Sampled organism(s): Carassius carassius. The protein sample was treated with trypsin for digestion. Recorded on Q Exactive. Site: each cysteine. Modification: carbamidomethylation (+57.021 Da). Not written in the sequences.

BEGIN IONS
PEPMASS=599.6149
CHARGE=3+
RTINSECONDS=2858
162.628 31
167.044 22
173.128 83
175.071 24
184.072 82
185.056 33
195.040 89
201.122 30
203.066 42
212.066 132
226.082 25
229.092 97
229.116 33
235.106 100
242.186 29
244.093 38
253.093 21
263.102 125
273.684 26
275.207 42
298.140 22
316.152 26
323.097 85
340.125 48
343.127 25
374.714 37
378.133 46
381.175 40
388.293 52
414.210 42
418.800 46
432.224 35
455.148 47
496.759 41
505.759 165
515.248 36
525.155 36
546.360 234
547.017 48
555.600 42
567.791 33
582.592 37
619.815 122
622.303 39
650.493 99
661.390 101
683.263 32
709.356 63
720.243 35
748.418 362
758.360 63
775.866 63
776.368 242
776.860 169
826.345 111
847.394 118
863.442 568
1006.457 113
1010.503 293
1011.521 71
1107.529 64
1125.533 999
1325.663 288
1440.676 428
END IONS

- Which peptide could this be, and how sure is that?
  #1 NNQDSIDFDSDSALKK [99%]

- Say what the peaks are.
  y10 = 1125.533, y8 = 863.442, y13 = 1440.676, y7 = 748.418, y9 = 1010.503, y12 = 1325.663, y14-NH3^2 = 776.368, y5 = 546.360, y9^2 = 505.759, b2-NH3 = 212.066, internal DF = 263.102, y11^2 = 619.815, y6 = 661.390, internal DF-CO = 235.106, b2 = 229.092, internal SI-CO = 173.128, y10-H2O = 1107.529, y14-H2O^2 = 775.866, y3 = 388.293, b3-NH3 = 340.125, b4-NH3 = 455.148, y2 = 275.207, internal DS = 203.066, y9-H2O^2 = 496.759, internal QD = 244.093, y7^2 = 374.714, y8^2 = 432.224, internal DS-H2O = 185.056, internal ID = 229.116, internal SI = 201.122, internal LK = 242.186, y5^2 = 273.684, internal DSI = 316.152, internal DS-CO = 175.071, internal DSI-H2O = 298.140

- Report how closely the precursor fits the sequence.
  That is an error of +0.2 ppm, since the calculated m/z is 599.6148.

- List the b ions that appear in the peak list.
  b2.